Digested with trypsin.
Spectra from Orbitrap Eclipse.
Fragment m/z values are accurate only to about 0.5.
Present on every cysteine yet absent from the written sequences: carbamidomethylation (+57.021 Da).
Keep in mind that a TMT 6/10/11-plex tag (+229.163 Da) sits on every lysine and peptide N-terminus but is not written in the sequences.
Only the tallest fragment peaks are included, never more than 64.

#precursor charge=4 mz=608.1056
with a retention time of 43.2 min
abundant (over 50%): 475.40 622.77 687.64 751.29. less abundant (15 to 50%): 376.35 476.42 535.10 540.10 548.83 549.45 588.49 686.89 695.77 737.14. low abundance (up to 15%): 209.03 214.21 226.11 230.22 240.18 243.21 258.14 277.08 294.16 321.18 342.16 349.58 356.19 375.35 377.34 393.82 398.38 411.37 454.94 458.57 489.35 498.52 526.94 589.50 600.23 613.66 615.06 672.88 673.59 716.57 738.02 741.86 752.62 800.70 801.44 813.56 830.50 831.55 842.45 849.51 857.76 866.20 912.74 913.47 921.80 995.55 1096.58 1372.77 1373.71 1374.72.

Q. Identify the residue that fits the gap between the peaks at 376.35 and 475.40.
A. The gap is 99.05, which matches valine (V), residue mass 99.07.

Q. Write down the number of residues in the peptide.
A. Length: 15 residues.

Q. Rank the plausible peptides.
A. KFSSSTFEQVNQLVK
Reliability: almost certain, 99%
Other possibilities: n/a

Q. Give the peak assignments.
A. 376.35 (y1) | 377.34 (y1 iso1) | 411.37 (b3 2+) | 454.94 (b4 2+) | 475.40 (y2) | 476.42 (y2 iso1) | 498.52 (b5 2+) | 540.10 (b6-H2O 2+) | 548.83 (b6 2+) | 588.49 (y3) | 589.50 (y3 iso1) | 613.66 (b7-H2O 2+) | 622.77 (b7 2+) | 686.89 (b8 2+) | 751.29 (b9 2+) | 752.62 (y11-H2O 2+) | 800.70 (b10 2+) | 813.56 (y5-NH3) | 830.50 (y5) | 831.55 (y5 iso1) | 857.76 (b11 2+) | 995.55 (b5) | 1096.58 (b6) | 1372.77 (b8) | 1373.71 (b8 iso1)

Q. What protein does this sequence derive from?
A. Vitamin D-binding protein (Gc, P21614), residues 51 to 65.